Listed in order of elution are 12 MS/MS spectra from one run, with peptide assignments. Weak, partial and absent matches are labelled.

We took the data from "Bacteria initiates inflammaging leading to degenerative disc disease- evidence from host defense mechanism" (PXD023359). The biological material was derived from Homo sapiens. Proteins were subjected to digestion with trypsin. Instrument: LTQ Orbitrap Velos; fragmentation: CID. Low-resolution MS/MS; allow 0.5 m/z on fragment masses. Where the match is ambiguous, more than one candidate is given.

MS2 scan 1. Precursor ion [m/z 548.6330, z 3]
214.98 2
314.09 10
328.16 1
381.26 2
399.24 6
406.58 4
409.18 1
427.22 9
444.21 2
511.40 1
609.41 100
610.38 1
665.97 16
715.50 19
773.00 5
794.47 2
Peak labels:
ion	m/z
y11^2	609.41
y11^3	406.58
y12^2	665.97
y13^2	715.50
y14^2	773.00
b3	314.09
b4	427.22
a4	399.24
Best match: VDVIPVNLPGE(me)HGQR
P(correct): 0.35
Observed mass: 1642.877 Da

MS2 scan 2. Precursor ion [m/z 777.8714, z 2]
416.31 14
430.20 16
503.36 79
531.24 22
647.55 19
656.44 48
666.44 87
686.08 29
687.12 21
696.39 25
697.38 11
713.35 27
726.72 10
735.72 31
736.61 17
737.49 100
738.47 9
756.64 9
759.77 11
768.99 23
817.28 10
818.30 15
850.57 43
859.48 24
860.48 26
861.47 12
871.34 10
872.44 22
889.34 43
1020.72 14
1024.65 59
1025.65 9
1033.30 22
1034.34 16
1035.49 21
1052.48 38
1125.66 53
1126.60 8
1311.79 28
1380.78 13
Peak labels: none made
Best match: unidentified
Observed mass: 1553.728 Da

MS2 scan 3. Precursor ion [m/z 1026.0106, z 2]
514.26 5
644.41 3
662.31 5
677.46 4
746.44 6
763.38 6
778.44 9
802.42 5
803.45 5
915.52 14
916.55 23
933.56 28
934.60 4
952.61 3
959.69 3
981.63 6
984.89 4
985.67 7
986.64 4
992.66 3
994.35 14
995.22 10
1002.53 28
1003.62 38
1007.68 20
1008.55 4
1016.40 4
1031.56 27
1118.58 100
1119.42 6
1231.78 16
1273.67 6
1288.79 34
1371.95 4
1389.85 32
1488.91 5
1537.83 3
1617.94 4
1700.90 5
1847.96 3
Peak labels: none made
Best match: unassigned
Observed mass: 2050.007 Da

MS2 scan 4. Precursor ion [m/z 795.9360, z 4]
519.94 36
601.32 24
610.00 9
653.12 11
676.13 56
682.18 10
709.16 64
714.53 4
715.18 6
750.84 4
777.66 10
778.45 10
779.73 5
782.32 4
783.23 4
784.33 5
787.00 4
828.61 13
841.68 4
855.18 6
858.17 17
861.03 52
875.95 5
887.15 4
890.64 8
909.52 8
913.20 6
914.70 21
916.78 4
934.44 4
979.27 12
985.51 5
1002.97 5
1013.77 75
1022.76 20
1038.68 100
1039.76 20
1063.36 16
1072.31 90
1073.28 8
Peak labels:
ion	m/z
y5	601.32
y6	714.53
y7	828.61
y9	1038.68
y9^2	519.94
b14^2	858.17
b15^2	914.70
b16^2	979.27
b16^3	653.12
b17^2	1022.76
b17^3	682.18
b18^2	1072.31
b22^3	861.03
b17-H2O^2	1013.77
b18-H2O^2	1063.36
y9 13C	1039.76
Best match: (cam)-KLNNLTFLYLDHNALESVPLNLPESLR
P(correct): 0.30
Runners-up: KLNNLTFLYLDH(cam)NALESVPLNLPESLR (prob. 0.10)
Same sequence; the site is what is uncertain.
Observed mass: 3179.715 Da

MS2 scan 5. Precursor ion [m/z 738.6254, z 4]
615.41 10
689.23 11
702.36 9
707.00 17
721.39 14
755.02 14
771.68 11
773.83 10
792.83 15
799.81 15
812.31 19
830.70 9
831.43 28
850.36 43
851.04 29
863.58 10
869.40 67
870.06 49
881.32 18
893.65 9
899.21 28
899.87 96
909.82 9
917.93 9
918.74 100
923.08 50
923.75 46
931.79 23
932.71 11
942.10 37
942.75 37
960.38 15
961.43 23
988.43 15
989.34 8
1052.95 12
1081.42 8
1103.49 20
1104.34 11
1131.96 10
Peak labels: none made
Best match: no reliable match
Observed mass: 2950.472 Da

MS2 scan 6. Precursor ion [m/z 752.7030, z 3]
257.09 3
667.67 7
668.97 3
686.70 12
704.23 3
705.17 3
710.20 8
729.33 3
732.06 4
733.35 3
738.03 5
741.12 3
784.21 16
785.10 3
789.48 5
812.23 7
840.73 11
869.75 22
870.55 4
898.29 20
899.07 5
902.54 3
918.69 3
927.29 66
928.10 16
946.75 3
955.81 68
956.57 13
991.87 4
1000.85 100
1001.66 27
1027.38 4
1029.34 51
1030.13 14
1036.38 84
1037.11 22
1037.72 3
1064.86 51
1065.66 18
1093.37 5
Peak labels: none made
Best match: none found
Observed mass: 2255.087 Da

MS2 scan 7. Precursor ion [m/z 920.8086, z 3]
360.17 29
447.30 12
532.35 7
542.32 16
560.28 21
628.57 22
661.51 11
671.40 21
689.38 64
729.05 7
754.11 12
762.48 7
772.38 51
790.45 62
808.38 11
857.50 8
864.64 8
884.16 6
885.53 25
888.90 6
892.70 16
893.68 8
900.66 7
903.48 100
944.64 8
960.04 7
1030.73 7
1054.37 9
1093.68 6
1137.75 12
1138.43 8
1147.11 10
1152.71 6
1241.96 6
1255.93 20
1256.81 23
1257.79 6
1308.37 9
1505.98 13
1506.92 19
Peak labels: none made
Best match: unidentified
Observed mass: 2759.404 Da

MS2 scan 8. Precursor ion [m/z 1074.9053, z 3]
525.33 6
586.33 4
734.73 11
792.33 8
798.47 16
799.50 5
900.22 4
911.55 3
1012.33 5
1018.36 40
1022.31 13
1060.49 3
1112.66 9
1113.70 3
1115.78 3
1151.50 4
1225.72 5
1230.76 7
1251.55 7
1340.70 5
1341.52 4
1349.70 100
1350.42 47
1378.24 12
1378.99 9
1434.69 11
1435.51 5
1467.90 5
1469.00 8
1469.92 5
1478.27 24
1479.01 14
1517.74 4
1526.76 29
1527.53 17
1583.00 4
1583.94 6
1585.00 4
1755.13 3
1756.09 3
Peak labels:
ion	m/z
y23^2	1112.66
b9	911.55
b21^2 or y10	1018.36
Best match: IPAPVSSVC(cam)SQTNGALGPTPTPAPPAPEPAALR picked at isotope +1
P(correct): 0.45
Runners-up: GLHYDVQRAVLM(ox)KIDAFHYIQLGTVYR (prob. 0.15); IPAPVSSVC(cam)SQTN(deam)GALGPTPTPAPPAPEPAALR (prob. 0.05)
Observed mass: 3221.694 Da (M+1 peak)

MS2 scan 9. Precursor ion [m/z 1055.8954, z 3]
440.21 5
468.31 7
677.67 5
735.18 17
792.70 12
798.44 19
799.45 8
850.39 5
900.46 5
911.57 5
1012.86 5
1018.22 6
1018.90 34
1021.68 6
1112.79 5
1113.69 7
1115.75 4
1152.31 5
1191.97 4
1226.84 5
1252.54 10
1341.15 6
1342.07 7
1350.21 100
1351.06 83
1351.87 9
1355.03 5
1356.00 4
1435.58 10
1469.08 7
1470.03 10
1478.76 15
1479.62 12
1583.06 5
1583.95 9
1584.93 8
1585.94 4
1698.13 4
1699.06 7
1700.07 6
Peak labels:
ion	m/z
y6	798.44
y7	911.57
y9	1113.69
y10	1226.84
y12	1469.08
y13	1583.95
y14	1699.06
y14^2	850.39
y23^3	900.46
y26^2	1478.76
b5	468.31
b12	1191.97
b15	1583.06
b16	1698.13
y6 13C	799.45
y13 13C	1584.93
y14 13C	1700.07
Best match: LPSGLPVSLLTLYLDN(deam)NKISN(deam)IPDEYFK
P(correct): 0.40
Runners-up: LPSGLPVSLLTLYLDNN(deam)KISN(deam)IPDEYFK (prob. 0.30); LPSGLPVSLLTLYLDN(deam)N(deam)KISNIPDEYFK (prob. 0.15)
Same sequence; the site is what is uncertain.
Organism: Homo sapiens
Observed mass: 3164.664 Da

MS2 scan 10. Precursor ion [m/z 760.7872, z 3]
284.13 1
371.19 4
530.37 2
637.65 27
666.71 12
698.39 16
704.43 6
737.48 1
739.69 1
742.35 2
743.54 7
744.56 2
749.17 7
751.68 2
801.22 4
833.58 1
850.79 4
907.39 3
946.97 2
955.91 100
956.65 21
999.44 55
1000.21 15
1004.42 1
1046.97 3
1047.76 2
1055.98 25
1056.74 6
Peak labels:
ion	m/z
y13^2	801.22
y14^2	850.79
y16^2	955.91
y16^3	637.65
y17^2	999.44
y17^3	666.71
y18^2	1055.98
b3	284.13
b4	371.19
y6-NH3	742.35
y18-H2O^3 or y18-NH3^3	698.39
Best match: GLLSPLVNLFILQLNN(deam)NKIR
P(correct): 0.40
Runners-up: GLLSPLVNLFILQLN(deam)NNKIR (prob. 0.30); GLLSPLVNLFILQ(deam)LNNNKIR (prob. 0.10); GLLSPLVNLFILQLNNN(deam)KIR (prob. 0.05)
Same sequence; the site is what is uncertain.
Organism: Homo sapiens
Observed mass: 2279.340 Da

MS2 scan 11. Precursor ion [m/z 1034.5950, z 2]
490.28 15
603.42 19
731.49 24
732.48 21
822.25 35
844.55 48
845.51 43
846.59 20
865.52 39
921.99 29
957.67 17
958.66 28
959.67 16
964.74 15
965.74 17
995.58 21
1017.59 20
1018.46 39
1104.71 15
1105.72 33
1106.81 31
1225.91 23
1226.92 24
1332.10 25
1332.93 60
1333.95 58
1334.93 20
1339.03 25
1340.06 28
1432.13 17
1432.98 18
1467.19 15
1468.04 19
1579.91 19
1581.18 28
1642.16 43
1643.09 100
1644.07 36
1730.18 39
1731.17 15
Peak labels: none made
Best match: not identified
Observed mass: 2067.175 Da

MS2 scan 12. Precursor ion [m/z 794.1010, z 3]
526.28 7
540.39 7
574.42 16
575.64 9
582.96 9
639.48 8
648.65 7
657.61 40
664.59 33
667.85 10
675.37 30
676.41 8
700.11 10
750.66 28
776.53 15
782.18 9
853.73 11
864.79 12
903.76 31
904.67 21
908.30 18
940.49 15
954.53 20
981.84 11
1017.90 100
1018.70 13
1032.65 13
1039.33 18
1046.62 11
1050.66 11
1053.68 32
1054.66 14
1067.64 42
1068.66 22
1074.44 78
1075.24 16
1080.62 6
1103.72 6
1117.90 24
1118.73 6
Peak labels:
ion	m/z
y5	574.42
y6	675.37
y9	1032.65
y10	1103.72
y12^2	657.61
b9	954.53
b10	1067.64
b11^2	582.96
b12^2	639.48
b16^2	853.73
b19^2	1017.90
b20^2	1074.44
b21^2	1117.90
y12-H2O^2	648.65
y8 or b17^2	903.76
y6 13C	676.41
b10 13C	1068.66
Best match: VPTADLE(me)DVLPLAEDITNILSK
P(correct): 0.20
Runners-up: VPTAD(me)LEDVLPLAEDITNILSK (prob. 0.05); VPTADLED(me)VLPLAEDITNILSK (prob. 0.05)
Same sequence; the site is what is uncertain.
Observed mass: 2379.281 Da